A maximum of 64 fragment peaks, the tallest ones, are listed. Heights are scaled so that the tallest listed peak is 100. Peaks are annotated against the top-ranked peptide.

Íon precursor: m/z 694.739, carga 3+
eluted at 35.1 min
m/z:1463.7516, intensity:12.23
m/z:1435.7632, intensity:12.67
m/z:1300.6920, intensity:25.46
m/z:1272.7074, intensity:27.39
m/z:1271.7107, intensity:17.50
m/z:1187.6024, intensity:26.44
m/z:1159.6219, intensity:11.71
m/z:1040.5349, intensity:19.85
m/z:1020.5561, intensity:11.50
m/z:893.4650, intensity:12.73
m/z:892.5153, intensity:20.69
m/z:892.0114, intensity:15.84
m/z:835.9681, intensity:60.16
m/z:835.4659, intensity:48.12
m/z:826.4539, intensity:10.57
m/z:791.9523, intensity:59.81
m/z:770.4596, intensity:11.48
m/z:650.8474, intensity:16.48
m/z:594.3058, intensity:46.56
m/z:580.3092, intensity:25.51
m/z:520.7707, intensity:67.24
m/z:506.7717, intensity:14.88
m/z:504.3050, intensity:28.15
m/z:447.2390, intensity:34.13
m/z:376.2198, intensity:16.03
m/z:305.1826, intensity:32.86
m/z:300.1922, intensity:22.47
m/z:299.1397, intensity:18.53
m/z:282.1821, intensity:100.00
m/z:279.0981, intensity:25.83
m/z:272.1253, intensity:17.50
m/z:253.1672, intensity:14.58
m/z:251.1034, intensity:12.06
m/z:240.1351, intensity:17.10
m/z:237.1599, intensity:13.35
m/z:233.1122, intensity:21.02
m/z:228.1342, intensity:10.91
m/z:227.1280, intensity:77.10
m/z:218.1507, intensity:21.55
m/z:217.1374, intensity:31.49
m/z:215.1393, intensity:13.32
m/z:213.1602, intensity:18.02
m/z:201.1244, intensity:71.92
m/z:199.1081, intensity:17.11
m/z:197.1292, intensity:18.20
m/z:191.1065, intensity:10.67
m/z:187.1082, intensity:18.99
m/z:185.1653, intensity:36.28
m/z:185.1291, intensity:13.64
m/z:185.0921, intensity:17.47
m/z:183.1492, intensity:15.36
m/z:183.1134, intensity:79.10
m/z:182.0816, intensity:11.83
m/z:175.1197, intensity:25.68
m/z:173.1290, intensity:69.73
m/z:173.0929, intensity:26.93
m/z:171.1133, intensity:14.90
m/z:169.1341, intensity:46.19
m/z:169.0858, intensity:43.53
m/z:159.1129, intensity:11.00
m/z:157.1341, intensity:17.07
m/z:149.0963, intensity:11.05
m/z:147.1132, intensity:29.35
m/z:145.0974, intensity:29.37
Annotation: y1 (147.1132) | a2 (173.1290) | b2-18 (183.1134) | b2 (201.1244) | y2 (218.1507) | b3-18 (282.1821) | b3 (300.1922) | y3 (305.1826) | y4 (376.2198) | y15^2 (791.9523) | y16^2 (835.4659) | y16^2 M+1 (835.9681) | y17^2 (892.0114) | y17^2 M+1 (892.5153) | y12 (1271.7107)
Possible identities:
  VTVISPTLNEALRQLAASAK, probability 0.90
PTMs: none; Molecular formula: C91H160N26O29; Calculated monoisotopic mass: 2081.1845 Da; Intensity explained: 38%; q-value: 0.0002; Taxon: Nitrospira moscoviensis; Order taken from the database: V1-T2, P6-L8, N9-A16

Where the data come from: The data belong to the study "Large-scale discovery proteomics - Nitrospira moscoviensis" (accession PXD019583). The sample derives from Nitrospira moscoviensis. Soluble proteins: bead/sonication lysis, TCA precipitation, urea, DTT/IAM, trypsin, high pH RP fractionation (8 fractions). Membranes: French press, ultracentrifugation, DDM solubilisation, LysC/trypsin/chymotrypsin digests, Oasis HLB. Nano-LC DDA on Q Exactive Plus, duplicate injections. Sample details: strain: M-1; genome: NZ_CP011801.1; material: cells; medium: NOB mineral salts medium with nitrite; setting: membrane bioreactor, steady state; extract: membrane protein fraction (DDM solubilised). Cleaved with trypsin.